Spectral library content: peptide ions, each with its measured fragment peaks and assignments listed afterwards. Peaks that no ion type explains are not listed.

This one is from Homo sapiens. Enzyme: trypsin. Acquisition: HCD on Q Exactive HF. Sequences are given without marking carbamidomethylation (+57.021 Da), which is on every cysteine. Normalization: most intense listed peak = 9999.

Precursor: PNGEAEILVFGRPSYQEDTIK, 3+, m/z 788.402
[120.081, 6466] [Imm-F]
[129.102, 9999] [y1-H2O+]
[130.086, 4507] [y1-NH3+]
[136.076, 2941] [Imm-Y]
[147.113, 7787] [y1+]
[184.108, 2674] [a2+]
[195.076, 947] [b2-NH3+]
[201.087, 1597] [int EA]
[212.103, 9052] [b2+]
[215.139, 1037] [int TI]
[219.149, 1235] [int VF-CO]
[242.186, 981] [y2-H2O+]
[247.144, 1534] [int VF]
[258.108, 1315] [int QE]
[260.197, 2691] [y2+]
[269.124, 2482] [b3+]
[301.114, 1164] [int NGE]
[314.171, 1059] [int AEI]
[361.244, 3123] [y3+]
[370.172, 1037] [a4+]
[381.139, 3095] [b4-NH3+]
[387.152, 1122] [int GEAE]
[398.166, 2851] [b4+]
[452.177, 1603] [b5-NH3+]
[476.270, 1500] [y4+]
[581.219, 1951] [b6-NH3+]
[598.247, 2004] [b6+]
[647.326, 1094] [y11++]
[711.328, 1903] [b7+]
[720.860, 2820] [y12++]
[782.395, 1875] [precursor-H2O+++]
[826.936, 8634] [y14++]
[883.478, 4711] [y15++]
[948.000, 4221] [y16++]
[983.517, 7660] [y17++]
[1048.036, 1449] [y18++]
[1076.549, 8678] [y19++]
[1080.519, 2280] [y9+]
[1133.572, 6967] [y20++]
[1293.640, 1914] [y11+]
[1440.706, 2171] [y12+]
[1539.774, 1776] [y13+]
Certainty: 99%

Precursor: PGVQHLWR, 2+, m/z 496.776
[127.087, 1632] [a2+]
[129.102, 3335] [int GV-CO]
[155.082, 9999] [b2+]
[157.097, 754] [int GV]
[157.109, 292] [y1-H2O+]
[158.093, 737] [y1-NH3+]
[159.092, 955] [Imm-W]
[175.119, 5122] [y1+]
[223.156, 491] [int HL-CO]
[226.155, 1468] [a3+]
[228.135, 550] [int VQ]
[251.150, 1439] [int HL]
[254.150, 3454] [b3+]
[266.125, 457] [int QH]
[285.156, 344] [int GVQ]
[306.175, 1048] [y4++]
[344.171, 583] [y2-NH3+]
[354.214, 660] [a4+]
[361.198, 5654] [y2+]
[361.690, 1147] [y5-NH3++]
[365.183, 312] [b4-NH3+]
[370.204, 356] [y5++]
[379.210, 618] [int QHL]
[382.208, 1816] [b4+]
[419.739, 823] [y6++]
[422.216, 604] [int GVQH]
[439.737, 298] [y7-NH3++]
[448.249, 3254] [y7++]
[457.256, 257] [y3-NH3+]
[474.283, 4216] [y3+]
[487.769, 438] [precursor-H2O++]
[488.261, 799] [precursor-NH3++]
[491.272, 652] [a5+]
[519.268, 1312] [b5+]
[594.315, 566] [y4-NH3+]
[604.356, 438] [a6+]
[611.342, 8271] [y4+]
[632.352, 1212] [b6+]
[722.373, 1752] [y5-NH3+]
[739.400, 7582] [y5+]
[818.430, 352] [b7+]
[838.468, 2396] [y6+]
[878.462, 965] [y7-NH3+]
[895.490, 7655] [y7+]
Certainty: 99%

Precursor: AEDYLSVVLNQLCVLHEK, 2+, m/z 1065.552
[136.076, 2127] [Imm-Y]
[173.092, 624] [a2+]
[173.128, 547] [int LS-CO]
[201.087, 2140] [b2+]
[201.123, 719] [int LS]
[245.077, 622] [int ED]
[251.102, 1241] [int DY-CO]
[258.145, 1041] [y2-H2O+]
[267.109, 1195] [int HE]
[276.155, 1216] [y2+]
[279.098, 2015] [int DY]
[286.176, 610] [int SVV]
[316.114, 8759] [b3+]
[346.176, 566] [int YLS-H2O]
[364.187, 540] [int YLS]
[390.129, 516] [int EDY-H2O]
[392.182, 1355] [int DYL]
[399.260, 548] [int LSVV]
[408.140, 1103] [int EDY]
[413.214, 4885] [y3+]
[451.183, 4633] [a4+]
[479.178, 3303] [b4+]
[479.214, 511] [int DYLS]
[526.299, 3896] [y4+]
[564.267, 2644] [a5+]
[592.261, 2291] [b5+]
[625.368, 1777] [y5+]
[661.283, 1764] [b6-H2O+]
[679.292, 1494] [b6+]
[760.351, 3403] [b7-H2O+]
[769.920, 506] [y13++]
[778.362, 1183] [b7+]
[785.398, 3337] [y6+]
[859.421, 1155] [b8-H2O+]
[877.432, 949] [b8+]
[898.482, 2566] [y7+]
[1009.514, 677] [y8-NH3+]
[1026.542, 2043] [y8+]
[1123.559, 812] [y9-NH3+]
[1140.583, 7328] [y9+]
[1236.638, 922] [y10-NH3+]
[1253.667, 9755] [y10+]
[1335.708, 964] [y11-NH3+]
[1352.735, 9999] [y11+]
[1451.804, 3625] [y12+]
[1521.817, 810] [y13-NH3+]
[1538.835, 8437] [y13+]
[1651.919, 1496] [y14+]
Certainty: 99%